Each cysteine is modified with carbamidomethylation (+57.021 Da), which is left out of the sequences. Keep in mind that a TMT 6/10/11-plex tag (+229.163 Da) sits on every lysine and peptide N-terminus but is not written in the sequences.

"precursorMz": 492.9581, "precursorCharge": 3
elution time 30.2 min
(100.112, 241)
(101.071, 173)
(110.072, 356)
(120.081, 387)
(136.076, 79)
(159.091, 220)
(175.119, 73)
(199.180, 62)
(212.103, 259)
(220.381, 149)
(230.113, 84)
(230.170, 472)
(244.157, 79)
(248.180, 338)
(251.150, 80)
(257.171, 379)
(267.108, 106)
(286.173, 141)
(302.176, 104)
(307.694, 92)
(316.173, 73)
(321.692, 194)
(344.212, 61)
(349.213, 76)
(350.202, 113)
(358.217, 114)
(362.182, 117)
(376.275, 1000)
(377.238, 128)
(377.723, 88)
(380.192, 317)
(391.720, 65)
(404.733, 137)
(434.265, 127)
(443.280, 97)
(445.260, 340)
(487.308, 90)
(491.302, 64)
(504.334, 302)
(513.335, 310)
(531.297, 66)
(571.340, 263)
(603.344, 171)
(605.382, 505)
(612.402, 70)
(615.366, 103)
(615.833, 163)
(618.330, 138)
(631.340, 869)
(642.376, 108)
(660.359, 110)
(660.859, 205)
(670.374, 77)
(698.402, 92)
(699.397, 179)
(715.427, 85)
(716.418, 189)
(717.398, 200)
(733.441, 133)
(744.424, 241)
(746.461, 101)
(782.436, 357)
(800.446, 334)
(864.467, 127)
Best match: GGTWLQTQK
Match probability: 99%
Runners-up: none
Mods: only the fixed ones; Formula: C61[13C]8H111N15[15N]2O18; Theoretical neutral mass: 1475.8502 Da; Precursor mass error: +1.5 ppm; Cleavages seen: 7 of 8; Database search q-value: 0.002; Neutral mass: 1475.852 Da; Stretches of unproven order: G1-G2
Assignments: 376.275 is y1, 631.340 is b4, 605.382 is y3, 230.170 is whole tag, 445.260 is b3, 504.334 is y2, 744.424 is b5, 159.091 is W immonium, 716.418 is y4-NH3, 101.071 is Q immonium, 603.344 is a4, 733.441 is y4, 358.217 is y4-H2O++, 487.308 is y2-NH3, 715.427 is y4-H2O, 244.157 is y2-NH3++, 344.212 is b2

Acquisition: Species of origin: Oceanidesulfovibrio marinus. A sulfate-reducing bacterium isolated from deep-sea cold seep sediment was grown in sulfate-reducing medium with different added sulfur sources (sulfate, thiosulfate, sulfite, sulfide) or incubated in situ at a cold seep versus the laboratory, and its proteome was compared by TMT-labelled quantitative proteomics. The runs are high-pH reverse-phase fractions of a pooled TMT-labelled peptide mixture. Sample details: run type: fraction series; strain: CS1; material: cells. The protein sample was treated with trypsin for digestion. Recorded with HCD fragmentation (instrument: Q Exactive Plus).